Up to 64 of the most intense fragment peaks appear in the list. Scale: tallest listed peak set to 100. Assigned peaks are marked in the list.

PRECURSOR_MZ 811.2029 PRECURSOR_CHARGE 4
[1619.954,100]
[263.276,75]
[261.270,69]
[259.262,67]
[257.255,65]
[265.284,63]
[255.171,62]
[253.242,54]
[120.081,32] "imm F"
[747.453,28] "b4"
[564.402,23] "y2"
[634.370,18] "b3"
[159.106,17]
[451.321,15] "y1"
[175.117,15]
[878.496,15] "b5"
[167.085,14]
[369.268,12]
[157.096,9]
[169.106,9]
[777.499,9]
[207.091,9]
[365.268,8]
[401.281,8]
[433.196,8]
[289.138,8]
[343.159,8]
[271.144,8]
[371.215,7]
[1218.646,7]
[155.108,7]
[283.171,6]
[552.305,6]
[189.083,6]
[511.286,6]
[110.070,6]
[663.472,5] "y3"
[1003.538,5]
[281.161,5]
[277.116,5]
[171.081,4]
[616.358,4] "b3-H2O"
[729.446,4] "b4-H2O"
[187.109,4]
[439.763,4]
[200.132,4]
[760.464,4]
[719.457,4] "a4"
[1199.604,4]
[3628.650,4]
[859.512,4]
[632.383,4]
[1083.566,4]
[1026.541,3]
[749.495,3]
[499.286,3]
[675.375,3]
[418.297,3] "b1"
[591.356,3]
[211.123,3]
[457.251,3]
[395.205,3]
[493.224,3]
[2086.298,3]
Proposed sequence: [+304.2071]-LESLMGSVDLFSEENIPSLVNVLK[+304.2071] (0.90)
Chemical formula: C133[13C]14H243N29[15N]4O45S | Calculated monoisotopic mass: 3240.7813 Da | Bond coverage: 7 of 23 | Species: Cricetulus griseus | Residues whose order the peaks leave open: E2-S3, G6-N21

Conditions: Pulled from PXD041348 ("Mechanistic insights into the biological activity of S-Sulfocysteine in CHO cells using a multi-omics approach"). The sample was obtained from Cricetulus griseus. Cell pellets lysed in RIPA, reduced/alkylated, on-bead trypsin digestion (KingFisher), TMTpro 16plex labeling, mixed, high-pH reversed-phase fractionation; nanoLC on Aurora C18 column with timsTOF Pro in DDA-PASEF positive mode. Conditions of this sample: run type: fraction series; strain: CHO-K1 GS; material: cells; extract: tryptic peptides, high pH reversed-phase fraction; fraction: fraction 4. Digestion enzyme: trypsin. Acquisition instrument: timsTOF Pro.